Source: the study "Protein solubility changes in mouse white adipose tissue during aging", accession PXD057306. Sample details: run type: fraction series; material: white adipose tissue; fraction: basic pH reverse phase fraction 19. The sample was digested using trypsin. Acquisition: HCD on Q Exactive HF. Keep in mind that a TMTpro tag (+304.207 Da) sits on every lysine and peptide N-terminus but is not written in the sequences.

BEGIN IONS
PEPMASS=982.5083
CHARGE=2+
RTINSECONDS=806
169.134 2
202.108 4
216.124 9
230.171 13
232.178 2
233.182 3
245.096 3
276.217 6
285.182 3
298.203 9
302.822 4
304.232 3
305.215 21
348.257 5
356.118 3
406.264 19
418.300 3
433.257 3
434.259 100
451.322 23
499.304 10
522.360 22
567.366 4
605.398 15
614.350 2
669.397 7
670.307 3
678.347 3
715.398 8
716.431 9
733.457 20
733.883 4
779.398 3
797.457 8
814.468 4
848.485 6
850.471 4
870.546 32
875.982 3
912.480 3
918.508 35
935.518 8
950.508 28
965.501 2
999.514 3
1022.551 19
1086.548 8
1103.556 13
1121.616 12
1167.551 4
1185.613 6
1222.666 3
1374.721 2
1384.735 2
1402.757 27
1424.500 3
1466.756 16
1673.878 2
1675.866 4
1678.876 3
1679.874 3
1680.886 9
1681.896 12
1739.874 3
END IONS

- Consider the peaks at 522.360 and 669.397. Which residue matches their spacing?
  The match is methionine (M) with oxidation: gap 147.037, residue mass 147.035.

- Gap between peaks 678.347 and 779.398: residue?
  With a residue mass of 101.048, threonine (T) matches the gap of 101.051.

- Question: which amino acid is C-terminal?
  K (lysine).

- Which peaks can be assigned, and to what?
  y1 +K (451.322); y2 +A (522.360); y3 +M(+15.99) (669.397); y4 +Q (797.457); y5 +D (912.480); y6 +S (999.514); y7 +S (1086.548); y8 +V (1185.613); b1 +E (434.259); b3 +PM(+15.99) (678.347); b4 +T (779.398); b6 +VS (965.501); b8 +SD (1167.551); y3-CH4SO (605.398); y4-CH4SO (733.457); y5-CH4SO (848.485); y6-CH4SO (935.518); y7-CH4SO (1022.551); y8-CH4SO (1121.616); y9-CH4SO (1222.666); y11-CH4SO (1466.756); b3-CH4SO (614.350); b4-CH4SO (715.398); b5-CH4SO (814.468); b8-CH4SO (1103.556); a1 (406.264); prec-CH4SO^2 (950.508); intact tag (305.215)

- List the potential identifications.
  EPM(+15.99)TVSSDQM(+15.99)AK (0.99)

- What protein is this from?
  Carbonic anhydrase 3 (Ca3, P16015), residues 213 to 224.

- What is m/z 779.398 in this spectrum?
  The annotation at m/z 779.398 is b4, which stands for the first 4 residues (EPMT), charge 1+.

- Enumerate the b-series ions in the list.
  b1, b3, b4, b6 and b8.

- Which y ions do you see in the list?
  y1, y2, y3, y4, y5, y6, y7 and y8.